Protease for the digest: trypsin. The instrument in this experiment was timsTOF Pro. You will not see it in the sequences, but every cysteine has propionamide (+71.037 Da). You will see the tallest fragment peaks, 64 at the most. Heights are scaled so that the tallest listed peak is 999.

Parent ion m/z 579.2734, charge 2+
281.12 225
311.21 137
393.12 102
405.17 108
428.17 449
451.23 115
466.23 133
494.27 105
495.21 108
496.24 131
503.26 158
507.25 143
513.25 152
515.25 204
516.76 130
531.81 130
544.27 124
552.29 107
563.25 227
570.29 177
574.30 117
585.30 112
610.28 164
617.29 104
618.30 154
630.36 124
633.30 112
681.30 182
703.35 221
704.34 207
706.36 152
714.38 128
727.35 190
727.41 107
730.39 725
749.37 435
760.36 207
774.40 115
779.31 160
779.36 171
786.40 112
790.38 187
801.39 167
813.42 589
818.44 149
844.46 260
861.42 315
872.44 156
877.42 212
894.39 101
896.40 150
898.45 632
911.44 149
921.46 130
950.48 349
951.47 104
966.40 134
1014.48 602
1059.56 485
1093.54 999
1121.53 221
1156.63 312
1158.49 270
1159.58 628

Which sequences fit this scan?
{"(+42.01)-THM(+15.99)LNAAADR": "high, 99%"}

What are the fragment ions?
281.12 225 b2
311.21 137 ?
393.12 102 ?
405.17 108 ?
428.17 449 b3
451.23 115 ?
466.23 133 ?
494.27 105 ?
495.21 108 ?
496.24 131 ?
503.26 158 y5
507.25 143 ?
513.25 152 ?
515.25 204 ?
516.76 130 ?
531.81 130 ?
544.27 124 ?
552.29 107 ?
563.25 227 ?
570.29 177 ?
574.30 117 ?
585.30 112 ?
610.28 164 ?
617.29 104 y6
618.30 154 ?
630.36 124 ?
633.30 112 ?
681.30 182 ?
703.35 221 ?
704.34 207 ?
706.36 152 ?
714.38 128 ?
727.35 190 ?
727.41 107 ?
730.39 725 y7
749.37 435 ?
760.36 207 ?
774.40 115 ?
779.31 160 ?
779.36 171 b7-H2O
786.40 112 ?
790.38 187 ?
801.39 167 ?
813.42 589 y8-CH4SO
818.44 149 ?
844.46 260 ?
861.42 315 ?
872.44 156 ?
877.42 212 y8
894.39 101 ?
896.40 150 ?
898.45 632 ?
911.44 149 ?
921.46 130 ?
950.48 349 y9-CH4SO
951.47 104 ?
966.40 134 b9-NH3
1014.48 602 y9
1059.56 485 ?
1093.54 999 ?
1121.53 221 ?
1156.63 312 ?
1158.49 270 ?
1159.58 628 ?

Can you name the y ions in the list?
y5, y6, y7, y8 and y9.

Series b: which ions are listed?
b2 and b3.